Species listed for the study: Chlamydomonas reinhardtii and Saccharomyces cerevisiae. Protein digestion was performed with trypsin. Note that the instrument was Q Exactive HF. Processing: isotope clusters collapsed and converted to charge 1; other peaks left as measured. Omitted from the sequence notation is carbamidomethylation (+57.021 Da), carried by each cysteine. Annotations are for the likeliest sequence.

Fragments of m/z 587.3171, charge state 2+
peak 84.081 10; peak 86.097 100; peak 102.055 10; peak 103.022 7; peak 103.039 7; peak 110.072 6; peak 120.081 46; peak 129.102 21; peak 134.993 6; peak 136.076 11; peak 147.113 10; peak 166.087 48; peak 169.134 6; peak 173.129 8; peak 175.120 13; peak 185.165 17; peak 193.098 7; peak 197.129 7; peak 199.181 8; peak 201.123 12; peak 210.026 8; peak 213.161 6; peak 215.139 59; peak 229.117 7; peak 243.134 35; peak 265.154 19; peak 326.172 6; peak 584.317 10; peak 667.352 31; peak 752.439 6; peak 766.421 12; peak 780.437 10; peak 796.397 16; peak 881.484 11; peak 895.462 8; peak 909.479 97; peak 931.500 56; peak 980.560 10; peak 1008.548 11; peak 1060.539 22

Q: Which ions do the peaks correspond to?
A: 166.087 [y1], 265.154 [y2], 931.500 [y8], 1060.539 [y9], 243.134 [b2], 584.317 [b5], 780.437 [b7], 909.479 [b8], 1008.548 [b9], 215.139 [a2], 752.439 [a7], 881.484 [a8], 169.134 [PV-CO internal], 197.129 [PV internal], 201.123 [VE-CO internal], 229.117 [VE internal], 326.172 [PVE internal], 86.097 [imm(L/I)], 102.055 [imm(E)], 120.081 [imm(F)]

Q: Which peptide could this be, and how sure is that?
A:
  IEGQRPVEVF | 99%

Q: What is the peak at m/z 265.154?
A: The peak at m/z 265.154 is y2: the last 2 residues (VF), charge 1+.

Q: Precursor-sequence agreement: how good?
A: The expected m/z is 587.3168, making the error +0.6 ppm.